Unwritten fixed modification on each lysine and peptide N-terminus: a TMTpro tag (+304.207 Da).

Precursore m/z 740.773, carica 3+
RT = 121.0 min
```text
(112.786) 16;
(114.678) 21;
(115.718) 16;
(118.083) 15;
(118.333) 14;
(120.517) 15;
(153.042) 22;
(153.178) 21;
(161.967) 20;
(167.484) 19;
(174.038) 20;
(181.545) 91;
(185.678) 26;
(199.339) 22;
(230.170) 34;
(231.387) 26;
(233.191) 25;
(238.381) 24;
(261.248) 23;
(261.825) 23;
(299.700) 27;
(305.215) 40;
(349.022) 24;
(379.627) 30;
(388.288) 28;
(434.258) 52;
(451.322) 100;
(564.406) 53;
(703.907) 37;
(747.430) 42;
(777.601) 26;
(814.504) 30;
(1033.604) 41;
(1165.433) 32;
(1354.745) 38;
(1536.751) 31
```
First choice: EKPAGSIDSYLK
Reliability: very strong
Calculated monoisotopic mass: 2219.2983 Da
Backbone bonds with an ion: 6 of 11
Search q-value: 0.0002
Precursor neutral mass: 2219.297 Da
Peak annotations: 305.215 (whole tag), 434.258 (b(1)+), 451.322 (y(1)+), 564.406 (y(2)+), 703.907 (b(8)++), 747.430 (b(9)++), 814.504 (y(4)+), 1354.745 (y(10)+)

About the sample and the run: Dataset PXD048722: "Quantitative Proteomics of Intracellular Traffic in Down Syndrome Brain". Species: Mus musculus. Conditions of this sample: strain: Ts65Dn x B6C3F1 offspring; material: cerebral cortex synaptic fraction; extract: Triton-insoluble synaptic fraction. Enzymatic digestion was performed using trypsin. Instrument for these spectra: Orbitrap Fusion.